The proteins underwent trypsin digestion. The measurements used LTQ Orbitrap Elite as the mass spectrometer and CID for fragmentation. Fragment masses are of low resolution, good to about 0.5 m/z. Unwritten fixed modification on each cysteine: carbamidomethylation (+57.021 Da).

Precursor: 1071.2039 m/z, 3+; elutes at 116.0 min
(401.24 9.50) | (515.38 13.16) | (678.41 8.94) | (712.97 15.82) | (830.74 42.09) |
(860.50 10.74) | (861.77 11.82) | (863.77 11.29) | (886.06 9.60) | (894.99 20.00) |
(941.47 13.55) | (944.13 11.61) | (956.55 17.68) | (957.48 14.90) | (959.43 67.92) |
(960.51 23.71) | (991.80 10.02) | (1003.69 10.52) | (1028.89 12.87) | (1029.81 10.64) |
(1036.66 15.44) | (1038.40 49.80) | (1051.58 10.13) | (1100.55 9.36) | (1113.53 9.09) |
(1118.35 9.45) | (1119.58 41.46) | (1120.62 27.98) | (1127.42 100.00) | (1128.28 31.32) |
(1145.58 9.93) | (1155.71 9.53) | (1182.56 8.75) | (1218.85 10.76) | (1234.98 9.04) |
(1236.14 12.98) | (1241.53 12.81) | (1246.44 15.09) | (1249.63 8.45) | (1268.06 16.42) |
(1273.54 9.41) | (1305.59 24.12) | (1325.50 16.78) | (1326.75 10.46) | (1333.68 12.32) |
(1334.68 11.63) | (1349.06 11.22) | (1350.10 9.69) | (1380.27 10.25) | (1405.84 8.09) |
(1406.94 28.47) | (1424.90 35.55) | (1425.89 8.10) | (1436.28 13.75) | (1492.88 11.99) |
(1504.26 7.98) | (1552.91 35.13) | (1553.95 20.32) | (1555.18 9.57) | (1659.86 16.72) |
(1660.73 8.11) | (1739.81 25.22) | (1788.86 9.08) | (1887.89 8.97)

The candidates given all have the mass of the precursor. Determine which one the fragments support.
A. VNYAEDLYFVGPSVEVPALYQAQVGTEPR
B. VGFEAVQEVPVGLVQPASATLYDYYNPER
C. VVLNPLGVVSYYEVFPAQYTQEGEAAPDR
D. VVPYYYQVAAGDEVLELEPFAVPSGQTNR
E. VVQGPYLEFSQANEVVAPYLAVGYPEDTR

Option: B; peptide: VGFEAVQEVPVGLVQPASATLYDYYNPER. The b and y ions that match come to 2 for A, 19 for B, 1 for C, 4 for D and 3 for E.

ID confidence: 0.99
Marked peaks: y3 401.24, y4 515.38, y5 678.41, b14²⁺ 712.97, y14²⁺ 830.74, b8 860.50, b9-H2O 941.47, y16²⁺ 944.13, y7 956.55, b9 959.43, b9 isotope 960.51, y17-H2O²⁺ 991.80, b21-H2O²⁺ 1038.40, y20-H2O²⁺ 1118.35, y8 1119.58, y8 isotope 1120.62, y20²⁺ 1127.42, b11 1155.71, y22²⁺ 1241.53, b24²⁺ 1268.06, y23²⁺ 1305.59, y10 1333.68, y10 isotope 1334.68, b14 1424.90, b14 isotope 1425.89, b15 1552.91, b15 isotope 1553.95, y14 1659.86, y14 isotope 1660.73